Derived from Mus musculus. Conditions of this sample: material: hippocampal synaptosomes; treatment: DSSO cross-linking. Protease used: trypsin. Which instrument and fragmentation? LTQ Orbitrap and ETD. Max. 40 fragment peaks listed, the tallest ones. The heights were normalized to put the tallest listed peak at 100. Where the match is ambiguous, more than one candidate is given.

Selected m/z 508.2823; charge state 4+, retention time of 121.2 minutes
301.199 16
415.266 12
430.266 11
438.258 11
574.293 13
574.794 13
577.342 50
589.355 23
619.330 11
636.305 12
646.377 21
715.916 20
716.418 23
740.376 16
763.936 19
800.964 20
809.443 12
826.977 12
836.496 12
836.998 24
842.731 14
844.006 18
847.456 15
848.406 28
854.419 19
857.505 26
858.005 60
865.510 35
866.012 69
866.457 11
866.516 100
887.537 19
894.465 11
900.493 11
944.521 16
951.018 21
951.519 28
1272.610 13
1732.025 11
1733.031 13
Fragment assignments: c16(2+) M+1 = 951.519 | c10(2+) = 589.355 | c16(2+) = 951.018 | c11(2+) = 646.377 | z7 = 854.419 | z6 = 740.376 | z9(2+) M+1 = 574.794 | z9(2+) = 574.293 | c14(2+) = 826.977 | c4 = 430.266 | c15(2+) = 900.493 | z15(2+) = 894.465
Assignment: LLGELLLDRHNFTIM[Oxidation]TK
Reliability: moderate
Could also be: LLGELILDRHNFTIM[Oxidation]TK [very low]
The I/L forms fit the peaks equally well.
Precursor neutral mass: 2029.100 Da